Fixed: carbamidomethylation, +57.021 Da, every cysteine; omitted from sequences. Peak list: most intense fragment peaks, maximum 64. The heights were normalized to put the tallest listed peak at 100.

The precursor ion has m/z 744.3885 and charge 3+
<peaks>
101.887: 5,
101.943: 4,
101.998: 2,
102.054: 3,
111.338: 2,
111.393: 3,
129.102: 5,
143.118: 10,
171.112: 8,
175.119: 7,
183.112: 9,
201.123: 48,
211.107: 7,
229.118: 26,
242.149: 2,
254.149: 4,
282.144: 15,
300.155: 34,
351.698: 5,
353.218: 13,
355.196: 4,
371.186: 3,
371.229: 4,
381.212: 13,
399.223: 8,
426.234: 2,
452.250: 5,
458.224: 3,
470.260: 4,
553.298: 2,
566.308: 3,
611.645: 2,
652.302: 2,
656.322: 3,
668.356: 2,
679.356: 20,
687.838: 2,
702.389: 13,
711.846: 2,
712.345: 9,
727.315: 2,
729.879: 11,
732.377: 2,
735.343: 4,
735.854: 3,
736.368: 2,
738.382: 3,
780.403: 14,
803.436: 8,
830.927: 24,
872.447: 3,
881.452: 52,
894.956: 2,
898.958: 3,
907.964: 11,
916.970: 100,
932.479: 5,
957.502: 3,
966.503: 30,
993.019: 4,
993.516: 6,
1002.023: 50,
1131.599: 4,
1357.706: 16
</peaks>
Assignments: 175.119 = y1; 702.389 = y6; 351.698 = y6++; 803.436 = y7; 932.479 = y8; 566.308 = y10++; 1357.706 = y12; 679.356 = y12++; 729.879 = y13++; 780.403 = y14++; 830.927 = y15++; 881.452 = y16++; 916.970 = y17++; 966.503 = y18++; 1002.023 = y19++; 668.356 = y19+++; 229.118 = b2; 300.155 = b3; 399.223 = b4; 470.260 = b5; 872.447 = y16-H2O++; 907.964 = y17-H2O++; 957.502 = y18-H2O++; 993.019 = y19-H2O++; 993.516 = y19-NH3++; 211.107 = b2-H2O; 282.144 = b3-H2O; 381.212 = b4-H2O; 452.250 = b5-H2O; 553.298 = b6-H2O; 102.054 = a1; 201.123 = a2; 371.229 = a4; 738.382 = precursor-H2O+++; 143.118 = VA-CO internal; 171.112 = VA internal; 242.149 = AVA internal; 355.196 = PEK internal; 426.234 = PEKA internal; 458.224 = EKAE internal; 656.322 = PEKAET internal
Putative IDs:
1. EVAVATTTTPEKAETPNSTKR: 99%
Elemental formula: C93H159N27O36 | Theoretical neutral mass: 2230.1441 Da | Matched intensity: 87% | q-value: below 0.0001 | Source protein: Transcription termination factor Rho (rho, A0AAQ0RRM6) | Location: 128-148 | Protein's organism: Bacteroides intestinalis | Precursor neutral mass: 2230.144 Da

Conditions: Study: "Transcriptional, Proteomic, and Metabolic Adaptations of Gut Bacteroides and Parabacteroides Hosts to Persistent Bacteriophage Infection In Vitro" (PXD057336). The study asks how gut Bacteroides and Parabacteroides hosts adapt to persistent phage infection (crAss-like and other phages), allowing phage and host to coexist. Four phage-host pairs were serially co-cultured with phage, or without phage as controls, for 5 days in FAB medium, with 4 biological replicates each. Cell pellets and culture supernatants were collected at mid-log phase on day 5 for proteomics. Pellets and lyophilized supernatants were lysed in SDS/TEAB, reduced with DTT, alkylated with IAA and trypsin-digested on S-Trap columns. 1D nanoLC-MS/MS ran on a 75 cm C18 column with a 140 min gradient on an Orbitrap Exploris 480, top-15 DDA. The protease here was trypsin. Fragmentation was carried out by HCD, with Orbitrap Exploris 480 as the instrument.